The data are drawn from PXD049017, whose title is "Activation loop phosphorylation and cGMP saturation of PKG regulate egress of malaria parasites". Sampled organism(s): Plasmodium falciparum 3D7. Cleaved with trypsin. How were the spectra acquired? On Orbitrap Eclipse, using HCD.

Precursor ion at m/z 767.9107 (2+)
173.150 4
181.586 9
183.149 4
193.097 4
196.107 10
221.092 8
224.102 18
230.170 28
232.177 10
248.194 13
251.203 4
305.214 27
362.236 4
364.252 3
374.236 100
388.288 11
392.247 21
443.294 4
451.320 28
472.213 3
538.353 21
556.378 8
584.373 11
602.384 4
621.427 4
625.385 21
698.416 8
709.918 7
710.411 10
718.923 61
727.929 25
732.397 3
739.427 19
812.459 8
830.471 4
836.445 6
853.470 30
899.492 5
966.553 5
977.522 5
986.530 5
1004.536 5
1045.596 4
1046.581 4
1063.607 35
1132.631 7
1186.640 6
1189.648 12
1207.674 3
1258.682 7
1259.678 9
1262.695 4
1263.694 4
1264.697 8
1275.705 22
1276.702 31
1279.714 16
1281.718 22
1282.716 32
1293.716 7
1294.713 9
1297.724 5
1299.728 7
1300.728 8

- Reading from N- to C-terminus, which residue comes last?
  The residue is lysine (K).

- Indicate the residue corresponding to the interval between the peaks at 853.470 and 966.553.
  The gap amounts to 113.083; the matching residue is leucine or isoleucine (L/I) at residue mass 113.084.

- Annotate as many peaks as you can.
  cleaved tag 305.214
y1 451.320
b1 472.213
y2 538.353
b3-98 584.373
y3 625.385
b4-98 698.416
precursor-98^2+ 718.923
y4 739.427
b5-98 812.459
y5-17 836.445
y5 853.470
b6-98 899.492
y6 966.553
b7-98 986.530
y7-18 1045.596
y7-17 1046.581
y7 1063.607

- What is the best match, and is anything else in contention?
  [TMTpro]-S[Phospho]PINNSSK[TMTpro], probability 0.99